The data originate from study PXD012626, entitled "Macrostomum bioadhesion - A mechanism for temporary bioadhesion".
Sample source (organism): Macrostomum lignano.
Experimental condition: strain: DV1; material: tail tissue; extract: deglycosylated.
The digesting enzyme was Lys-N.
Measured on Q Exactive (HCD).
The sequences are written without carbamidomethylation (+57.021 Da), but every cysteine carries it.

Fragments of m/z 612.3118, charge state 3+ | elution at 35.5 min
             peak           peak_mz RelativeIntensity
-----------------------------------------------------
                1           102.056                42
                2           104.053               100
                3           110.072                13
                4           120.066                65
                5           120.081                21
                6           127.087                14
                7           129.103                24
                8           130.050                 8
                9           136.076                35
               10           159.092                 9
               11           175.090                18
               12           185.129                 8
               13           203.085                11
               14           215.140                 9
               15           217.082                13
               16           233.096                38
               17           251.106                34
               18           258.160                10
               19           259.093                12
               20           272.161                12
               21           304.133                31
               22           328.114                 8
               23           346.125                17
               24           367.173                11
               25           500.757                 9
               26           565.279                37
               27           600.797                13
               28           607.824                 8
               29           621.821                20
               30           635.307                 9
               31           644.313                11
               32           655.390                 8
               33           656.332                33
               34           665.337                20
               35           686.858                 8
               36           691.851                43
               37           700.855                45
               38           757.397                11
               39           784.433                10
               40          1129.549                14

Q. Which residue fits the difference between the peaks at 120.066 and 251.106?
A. Taking the difference yields 131.040, in agreement with methionine (M), residue mass 131.040.

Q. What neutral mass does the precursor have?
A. It comes to 1833.914 Da, via (m/z − 1.00728) × 3.

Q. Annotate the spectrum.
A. 120.066 [y1 +T], 251.106 [y2 +M], 655.390 [b5], 784.433 [b6 +E], 500.757 [b8^2 +SE], 1129.549 [b9 +E], 565.279 [b9^2], 621.821 [b10^2 +I], 665.337 [b11^2 +S], 700.855 [b12^2 +A], 757.397 [b13^2 +I], 102.056 [y1-H2O], 233.096 [y2-H2O], 304.133 [y3-H2O], 656.332 [b11-H2O^2], 691.851 [b12-H2O^2], 175.090 [AM-CO internal], 185.129 [AI internal], 203.085 [AM internal], 217.082 [ES internal], 259.093 [EE internal], 272.161 [ISA internal], 328.114 [EES-H2O internal], 346.125 [EES internal], 104.053 [imm M]

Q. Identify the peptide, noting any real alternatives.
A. KRQIEESEEISAIAMT - firm

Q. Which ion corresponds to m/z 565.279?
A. That's b9^2 at m/z 565.279, in other words the first 9 residues (KRQIEESEE), charge 2+.